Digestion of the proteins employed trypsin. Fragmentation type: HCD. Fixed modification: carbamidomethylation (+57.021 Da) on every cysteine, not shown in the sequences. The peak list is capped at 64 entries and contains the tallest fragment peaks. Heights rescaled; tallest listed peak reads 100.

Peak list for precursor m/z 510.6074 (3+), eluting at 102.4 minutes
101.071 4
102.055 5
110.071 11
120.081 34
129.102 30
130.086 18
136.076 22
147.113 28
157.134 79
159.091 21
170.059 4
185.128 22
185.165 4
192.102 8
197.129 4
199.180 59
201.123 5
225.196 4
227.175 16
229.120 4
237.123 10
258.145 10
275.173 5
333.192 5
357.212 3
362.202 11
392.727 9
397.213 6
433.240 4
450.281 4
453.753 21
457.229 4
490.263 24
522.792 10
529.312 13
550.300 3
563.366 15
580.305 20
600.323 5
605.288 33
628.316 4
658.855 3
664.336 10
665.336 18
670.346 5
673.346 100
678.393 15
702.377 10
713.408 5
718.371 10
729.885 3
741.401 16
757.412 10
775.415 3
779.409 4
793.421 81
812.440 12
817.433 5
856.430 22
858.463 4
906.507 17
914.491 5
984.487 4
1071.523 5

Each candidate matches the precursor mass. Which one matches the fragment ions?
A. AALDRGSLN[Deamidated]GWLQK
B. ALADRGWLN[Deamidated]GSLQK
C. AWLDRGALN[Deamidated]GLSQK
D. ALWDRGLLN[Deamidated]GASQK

Option D.

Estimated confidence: 0.99
Identified fragments:
| m/z | ion |
|---|---|
| 101.071 | Q immonium |
| 129.102 | y1-H2O |
| 130.086 | y1-NH3 |
| 147.113 | y1 |
| 157.134 | a2 |
| 159.091 | W immonium |
| 185.128 | b2 |
| 199.180 | int LL-CO |
| 201.123 | int LN[Deamidated]-CO |
| 227.175 | int LL |
| 229.120 | int LN[Deamidated] |
| 237.123 | y5-NH3^2+ |
| 258.145 | y2-NH3 |
| 275.173 | y2 |
| 362.202 | y3 |
| 433.240 | y4 |
| 490.263 | y5 |
| 522.792 | y10^2+ |
| 580.305 | y11^2+ |
| 605.288 | y6 |
| 664.336 | y12-H2O^2+ |
| 673.346 | y12^2+ |
| 718.371 | y7 |
| 729.885 | y13^2+ |
| 812.440 | b7 |